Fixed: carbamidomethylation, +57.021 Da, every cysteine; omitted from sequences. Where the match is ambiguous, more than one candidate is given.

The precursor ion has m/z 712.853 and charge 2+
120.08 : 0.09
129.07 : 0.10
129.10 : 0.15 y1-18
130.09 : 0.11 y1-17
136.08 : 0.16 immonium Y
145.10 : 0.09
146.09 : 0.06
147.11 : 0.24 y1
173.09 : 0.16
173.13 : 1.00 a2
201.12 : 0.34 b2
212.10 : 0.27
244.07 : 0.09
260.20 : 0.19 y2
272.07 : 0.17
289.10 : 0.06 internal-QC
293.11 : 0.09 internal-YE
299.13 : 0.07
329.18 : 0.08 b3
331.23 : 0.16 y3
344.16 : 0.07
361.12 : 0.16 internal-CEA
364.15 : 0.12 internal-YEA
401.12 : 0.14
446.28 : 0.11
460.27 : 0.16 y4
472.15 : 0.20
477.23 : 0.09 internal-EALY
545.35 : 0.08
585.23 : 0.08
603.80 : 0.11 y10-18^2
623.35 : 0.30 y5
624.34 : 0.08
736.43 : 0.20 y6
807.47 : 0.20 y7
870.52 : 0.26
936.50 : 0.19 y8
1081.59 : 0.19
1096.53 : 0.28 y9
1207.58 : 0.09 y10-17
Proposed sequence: SLQCEALYEALK (99%)
PTMs: only the fixed ones; Bonds covered: 10 of 11; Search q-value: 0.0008; Source protein: Integrin subunit alpha 5 (Itga5, A0A8I6A7G7); Location: 1003-1014; Organism: Rattus norvegicus; Precursor neutral mass: 1423.691 Da; Order taken from the database: S1-L2

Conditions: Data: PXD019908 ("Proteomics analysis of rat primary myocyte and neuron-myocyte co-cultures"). The sample is from Rattus norvegicus. Recorded for this sample: material: neonatal cardiomyocyte and sympathetic neuron co-culture cells; treatment: co-culture with sympathetic stellate neurons. Cleavage enzyme: trypsin. Note that the instrument was Q Exactive.